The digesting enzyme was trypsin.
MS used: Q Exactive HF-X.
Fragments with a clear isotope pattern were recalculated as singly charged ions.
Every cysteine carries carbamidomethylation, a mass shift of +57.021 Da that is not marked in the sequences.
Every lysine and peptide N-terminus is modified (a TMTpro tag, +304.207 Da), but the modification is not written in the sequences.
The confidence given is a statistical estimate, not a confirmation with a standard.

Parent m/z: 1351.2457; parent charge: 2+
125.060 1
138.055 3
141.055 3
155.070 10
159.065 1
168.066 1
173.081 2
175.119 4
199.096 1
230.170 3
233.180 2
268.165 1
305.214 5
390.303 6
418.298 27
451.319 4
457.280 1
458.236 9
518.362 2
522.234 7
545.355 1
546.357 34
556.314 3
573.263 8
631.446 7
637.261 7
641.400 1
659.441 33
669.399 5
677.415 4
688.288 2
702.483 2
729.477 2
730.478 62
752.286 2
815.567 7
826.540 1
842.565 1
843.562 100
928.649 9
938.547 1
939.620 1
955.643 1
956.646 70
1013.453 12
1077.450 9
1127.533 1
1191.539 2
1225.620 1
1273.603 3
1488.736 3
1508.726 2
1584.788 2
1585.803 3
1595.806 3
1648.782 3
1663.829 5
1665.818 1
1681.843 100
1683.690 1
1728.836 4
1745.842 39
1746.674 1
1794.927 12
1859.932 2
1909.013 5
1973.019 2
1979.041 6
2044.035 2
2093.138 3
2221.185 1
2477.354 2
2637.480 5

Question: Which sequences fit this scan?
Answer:
  LQIALLPPTLFIPVEDDAM(+15.99)ER [near certain]

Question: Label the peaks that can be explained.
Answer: 175.119 y1 | 305.214 whole tag | 390.303 a1 | 418.298 b1 | 457.280 internal FIPV | 458.236 y4-CH4SO | 518.362 a2 | 522.234 y4 | 546.357 b2 | 556.314 internal PPTLF | 573.263 y5-CH4SO | 631.446 a3 | 637.261 y5 | 659.441 b3 | 669.399 internal PPTLFI | 688.288 y6-CH4SO | 702.483 a4 | 730.478 b4 | 752.286 y6 | 815.567 a5 | 826.540 b5-NH3 | 843.562 b5 | 928.649 a6 | 939.620 b6-NH3 | 956.646 b6 | 1013.453 y9-CH4SO | 1077.450 y9 | 1273.603 y11-CH4SO | 1584.788 y14-CH4SO | 1585.803 y14-CH4SO isotope | 1648.782 y14 | 1681.843 y15-CH4SO | 1745.842 y15 | 1794.927 y16-CH4SO | 1979.041 y18-CH4SO

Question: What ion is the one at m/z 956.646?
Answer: At m/z 956.646 the ion is b6, which denotes the first 6 residues (LQIALL), charge 1+.